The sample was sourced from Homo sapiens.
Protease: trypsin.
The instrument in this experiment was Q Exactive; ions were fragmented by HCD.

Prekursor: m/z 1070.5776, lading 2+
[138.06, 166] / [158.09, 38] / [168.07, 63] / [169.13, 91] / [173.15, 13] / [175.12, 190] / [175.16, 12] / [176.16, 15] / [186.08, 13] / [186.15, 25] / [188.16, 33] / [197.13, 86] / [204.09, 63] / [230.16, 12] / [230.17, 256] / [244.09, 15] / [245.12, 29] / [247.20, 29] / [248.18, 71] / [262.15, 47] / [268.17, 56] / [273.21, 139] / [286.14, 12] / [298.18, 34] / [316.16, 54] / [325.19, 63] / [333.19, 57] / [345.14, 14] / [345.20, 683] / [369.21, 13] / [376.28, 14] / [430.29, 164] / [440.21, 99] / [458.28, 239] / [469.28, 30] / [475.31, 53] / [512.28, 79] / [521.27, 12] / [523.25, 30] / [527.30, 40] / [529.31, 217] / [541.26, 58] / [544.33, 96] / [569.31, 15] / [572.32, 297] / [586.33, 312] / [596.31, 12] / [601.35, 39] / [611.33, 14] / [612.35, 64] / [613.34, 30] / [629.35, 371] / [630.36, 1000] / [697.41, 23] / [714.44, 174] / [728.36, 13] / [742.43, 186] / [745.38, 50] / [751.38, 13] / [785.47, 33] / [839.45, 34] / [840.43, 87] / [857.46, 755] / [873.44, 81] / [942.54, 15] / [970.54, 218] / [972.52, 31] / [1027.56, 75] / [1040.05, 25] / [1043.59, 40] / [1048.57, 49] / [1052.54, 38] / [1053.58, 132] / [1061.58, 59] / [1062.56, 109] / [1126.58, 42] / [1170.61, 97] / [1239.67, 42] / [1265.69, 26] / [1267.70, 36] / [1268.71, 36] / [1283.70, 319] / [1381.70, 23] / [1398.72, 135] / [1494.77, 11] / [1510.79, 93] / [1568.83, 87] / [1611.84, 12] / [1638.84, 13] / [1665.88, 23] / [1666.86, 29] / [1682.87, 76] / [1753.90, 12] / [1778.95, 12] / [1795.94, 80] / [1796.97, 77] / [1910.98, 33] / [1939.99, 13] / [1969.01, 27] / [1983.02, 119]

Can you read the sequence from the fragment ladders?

A precursor at m/z 1070.5776 with charge 2+ means a neutral mass of 2139.141 Da.

y ions in order from the C-terminus, measured from water plus a proton (19.018):
y1 175.12: +156.10 = R
y2 262.15: +87.03 = S
y3 333.19: +71.04 = A
y5 529.31: +196.12 = a gap that fits P + V (order open)
y6 630.36: +101.05 = T
y7 745.38: +115.02 = D
y8 873.44: +128.06 = Q
y? 1170.61: +297.17 = an open gap
y? 1283.70: +113.09 = L/I
y? 1398.72: +115.02 = D
y? 1568.83: +170.11 = a gap that fits A + V, or G + L/I (order open)
y? 1682.87: +114.04 = N
y? 1795.94: +113.07 = L/I
Between the last y ion and the whole peptide (MH+): 344.21 = D with the terminal +229.16

The b ions, taken from the N-terminus, build up from a proton (1.007):
b1 345.20: +344.19 = D with the terminal +229.16
b2 458.28: +113.08 = L/I
b3 572.32: +114.04 = N
b4 629.35: +57.03 = G
b5 742.43: +113.08 = L/I
b6 857.46: +115.03 = D
b7 970.54: +113.08 = L/I
b? 1267.70: +297.16 = an open gap
b? 1510.79: +243.09 = a gap that fits D + Q, or E + N, or G + W (order open)
b? 1611.84: +101.05 = T

The steps fix [TMT6plex]-DLNGLDL<297.16>QDT<196.12>ASR, where a mass stands for residues that they leave open. I and L are not distinguished.

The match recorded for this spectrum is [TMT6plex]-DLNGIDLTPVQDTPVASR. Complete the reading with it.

Gap 297.16 -> TPV (297.169)
Gap 196.12 -> PV (196.121)
Its calculated mass is 2139.137 Da, and the precursor gives 2139.141.

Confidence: confident, 99%
Identified fragments: 158.09 [y1-NH3], 169.13 [internal-PV-CO], 175.12 [y1], 197.13 [internal-PV], 230.17 [whole tag], 244.09 [internal-QD], 245.12 [y2-NH3], 262.15 [y2], 268.17 [internal-PVA], 286.14 [internal-GID], 298.18 [internal-TPV], 316.16 [y3-NH3], 325.19 [internal-PVQ], 333.19 [y3], 345.14 [internal-QDT], 345.20 [b1], 369.21 [internal-TPVA], 430.29 [a2], 440.21 [internal-PVQD], 458.28 [b2], 512.28 [y5-NH3], 529.31 [y5], 541.26 [internal-PVQDT], 544.33 [a3], 572.32 [b3], 601.35 [a4], 611.33 [b4-H2O], 612.35 [y6-H2O], 629.35 [b4], 630.36 [y6], 714.44 [a5], 728.36 [y7-NH3], 742.43 [b5], 745.38 [y7], 839.45 [b6-H2O], 840.43 [b6-NH3], 857.46 [b6], 873.44 [y8], 942.54 [a7], 970.54 [b7], 1052.54 [y10-NH3], 1053.58 [b8-H2O], 1061.58 [p-H2O²⁺], 1170.61 [y11], 1265.69 [y12-H2O], 1267.70 [b10], 1268.71 [b10 13C], 1283.70 [y12], 1381.70 [y13-NH3], 1398.72 [y13], 1494.77 [y14-NH3], 1510.79 [b12], 1568.83 [y15], 1611.84 [b13], 1682.87 [y16], 1795.94 [y17]